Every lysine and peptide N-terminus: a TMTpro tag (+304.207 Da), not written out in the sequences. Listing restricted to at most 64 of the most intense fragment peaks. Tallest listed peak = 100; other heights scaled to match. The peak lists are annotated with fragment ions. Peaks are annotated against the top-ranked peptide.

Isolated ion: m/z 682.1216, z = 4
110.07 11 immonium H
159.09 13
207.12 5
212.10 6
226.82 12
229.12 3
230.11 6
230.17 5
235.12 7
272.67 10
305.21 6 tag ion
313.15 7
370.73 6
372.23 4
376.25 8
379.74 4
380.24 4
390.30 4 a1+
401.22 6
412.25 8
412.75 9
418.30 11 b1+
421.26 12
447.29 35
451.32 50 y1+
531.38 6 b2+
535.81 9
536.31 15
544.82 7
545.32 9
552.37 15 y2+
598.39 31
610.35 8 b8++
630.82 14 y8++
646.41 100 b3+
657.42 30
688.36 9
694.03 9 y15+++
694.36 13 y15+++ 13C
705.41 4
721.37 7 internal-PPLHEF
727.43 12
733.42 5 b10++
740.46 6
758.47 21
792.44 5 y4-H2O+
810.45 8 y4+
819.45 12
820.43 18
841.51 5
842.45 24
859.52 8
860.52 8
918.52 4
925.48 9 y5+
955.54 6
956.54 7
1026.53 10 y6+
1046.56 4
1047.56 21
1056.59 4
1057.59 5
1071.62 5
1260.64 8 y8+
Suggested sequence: LLDPPLHEFVPHTDEETK
Probability: 99%
Calculated mass: 2724.4620 Da; Mass error: -1.7 ppm; Share of listed intensity explained: 40%; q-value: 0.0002; From protein: Pyruvate, phosphate dikinase (ppdK, Q6MNT6); Protein positions: 645-662; Species: Bdellovibrio bacteriovorus; Measured neutral mass: 2724.457 Da; Order not shown by the fragments: P4-E8, F9-V10, P11-H12
Further peaks fit a co-eluting peptide: AAPLTTQTIDEFK/3 at m/z 681.73, with 447.29 b2+; 598.39 y2+; 657.42 b4+; 727.43 y3+; 758.47 b5+; 842.45 y4+; 859.52 b6+; 955.54 y5+; 1056.59 y6+

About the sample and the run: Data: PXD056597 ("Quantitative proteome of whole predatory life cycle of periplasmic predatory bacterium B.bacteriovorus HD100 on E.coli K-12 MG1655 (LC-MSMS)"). The sample was sourced from Bdellovibrio bacteriovorus HD100. Sample details: strain: HD100 and K-12 MG1655; material: cell pellet; genotype: wild type; medium: Ca/HEPES buffer. enzyme=trypsin. Instrument used: Orbitrap Fusion Lumos.